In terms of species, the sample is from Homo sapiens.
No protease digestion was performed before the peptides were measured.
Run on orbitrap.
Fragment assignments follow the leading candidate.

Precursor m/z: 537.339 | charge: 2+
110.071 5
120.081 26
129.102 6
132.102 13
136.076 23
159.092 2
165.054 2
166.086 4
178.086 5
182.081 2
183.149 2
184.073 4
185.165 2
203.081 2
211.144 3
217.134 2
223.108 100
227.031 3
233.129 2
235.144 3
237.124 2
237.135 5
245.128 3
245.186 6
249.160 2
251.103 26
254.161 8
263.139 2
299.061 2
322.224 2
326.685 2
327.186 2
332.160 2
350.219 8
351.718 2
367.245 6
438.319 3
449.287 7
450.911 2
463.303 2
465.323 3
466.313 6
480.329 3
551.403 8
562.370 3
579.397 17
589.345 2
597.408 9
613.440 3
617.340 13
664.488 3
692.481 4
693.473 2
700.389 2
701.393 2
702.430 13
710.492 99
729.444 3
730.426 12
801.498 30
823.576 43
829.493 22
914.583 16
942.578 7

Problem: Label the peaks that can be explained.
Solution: y1 +L = 132.102; y2 +L = 245.186; y5 +RIV = 613.440; y6 +P = 710.492; y7 +L = 823.576; b2 +SY = 251.103; b5 +LPR = 617.340; b6 +I = 730.426; b7 +V = 829.493; b8 +L = 942.578; a2 = 223.108; a5 = 589.345; a6 = 702.430; a7 = 801.498; a8 = 914.583; LP-CO internal = 183.149; LP internal = 211.144; PR internal = 254.161; LPR internal = 367.245; PRIV internal = 466.313; LPRI internal = 480.329; PRIVL internal = 579.397; immonium Y = 136.076

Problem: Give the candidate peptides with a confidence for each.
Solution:
1) SYLPRIVLL: 0.99

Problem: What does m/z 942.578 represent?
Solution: That's b8 at m/z 942.578, in other words the first 8 residues (SYLPRIVL), charge 1+.